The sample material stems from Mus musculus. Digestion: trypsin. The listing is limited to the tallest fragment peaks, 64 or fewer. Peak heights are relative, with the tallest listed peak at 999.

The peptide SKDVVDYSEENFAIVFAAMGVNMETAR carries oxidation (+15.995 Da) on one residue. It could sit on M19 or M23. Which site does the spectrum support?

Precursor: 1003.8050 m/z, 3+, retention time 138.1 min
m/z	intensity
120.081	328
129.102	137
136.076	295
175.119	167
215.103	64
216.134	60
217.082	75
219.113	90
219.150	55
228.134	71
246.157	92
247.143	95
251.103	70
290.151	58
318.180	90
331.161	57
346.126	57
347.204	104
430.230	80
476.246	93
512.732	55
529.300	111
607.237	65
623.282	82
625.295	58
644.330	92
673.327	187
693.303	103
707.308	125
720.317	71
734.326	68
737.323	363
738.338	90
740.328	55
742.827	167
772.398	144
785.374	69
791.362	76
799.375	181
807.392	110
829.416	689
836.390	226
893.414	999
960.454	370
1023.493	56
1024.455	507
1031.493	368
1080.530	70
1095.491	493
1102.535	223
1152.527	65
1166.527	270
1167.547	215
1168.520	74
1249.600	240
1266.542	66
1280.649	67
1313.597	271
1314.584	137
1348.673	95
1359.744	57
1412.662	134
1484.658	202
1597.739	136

It is M23, and not M19, that fits y6 at 737.323, y7 at 836.390 and y8 at 893.414. The location is M23: SKDVVDYSEENFAIVFAAMGVNM(ox)ETAR.

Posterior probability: 99%
Explained peaks: {"175.119": "y1 +R", "246.157": "y2 +A", "347.204": "y3 +T", "476.246": "y4 +E", "623.282": "y5 +M(ox)", "737.323": "y6 +N", "836.390": "y7 +V", "893.414": "y8 +G", "1024.455": "y9 +M", "512.732": "y9++", "1095.491": "y10 +A", "1166.527": "y11 +A", "1313.597": "y12 +F", "1412.662": "y13 +V", "216.134": "b2 +SK", "331.161": "b3 +D", "430.230": "b4 +V", "529.300": "b5 +V", "644.330": "b6 +D", "807.392": "b7 +Y", "1266.542": "b11", "707.308": "b12++ +F", "1484.658": "b13 +A", "742.827": "b13++", "1597.739": "b14 +I", "799.375": "b14++", "673.327": "y6-CH4SO", "772.398": "y7-CH4SO", "829.416": "y8-CH4SO", "960.454": "y9-CH4SO", "1031.493": "y10-CH4SO", "1102.535": "y11-CH4SO", "1249.600": "y12-CH4SO", "1348.673": "y13-CH4SO", "215.103": "int. DV", "217.082": "int. SE", "219.113": "int. FA", "219.150": "int. VF-CO", "247.143": "int. VF", "251.103": "int. YS", "290.151": "int. FAA", "318.180": "int. VFA", "346.126": "int. SEE", "120.081": "Imm-F", "136.076": "Imm-Y"}